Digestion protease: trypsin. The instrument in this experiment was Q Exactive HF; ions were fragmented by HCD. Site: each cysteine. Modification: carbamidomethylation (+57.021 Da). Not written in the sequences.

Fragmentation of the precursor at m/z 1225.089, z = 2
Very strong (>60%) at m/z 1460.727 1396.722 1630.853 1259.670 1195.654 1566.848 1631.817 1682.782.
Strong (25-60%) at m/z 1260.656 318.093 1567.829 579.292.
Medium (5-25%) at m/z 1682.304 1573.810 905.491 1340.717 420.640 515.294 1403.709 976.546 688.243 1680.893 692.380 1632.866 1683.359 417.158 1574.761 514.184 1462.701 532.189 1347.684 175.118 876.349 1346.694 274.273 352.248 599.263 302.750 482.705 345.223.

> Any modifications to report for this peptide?
Yes, this peptide carries oxidation on M21.

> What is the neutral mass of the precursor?
The m/z less the proton mass (1.00728), all multiplied by 2, is 2448.163 Da.

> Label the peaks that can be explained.
175.118: y1 +R
345.223: y3 +GL
579.292: y5 +SM[+15.9949]
692.380: y6 +I
905.491: y8 +NV
1259.670: y11 +PWA
1346.694: y12 +S
1403.709: y13 +G
1460.727: y14 +G
1573.810: y15 +L
1630.853: y16 +G
318.093: b3 +SDD
417.158: b4 +V
532.189: b5 +D
876.349: b9
515.294: y5-CH4SO
1195.654: y11-CH4SO
1566.848: y16-CH4SO
514.184: b5-H2O
688.243: b7-H2O

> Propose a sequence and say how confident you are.
SDDVDSSIGLGGSPWANVISM[+15.9949]GLR
How sure: near certain

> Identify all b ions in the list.
b3, b4, b5 and b9.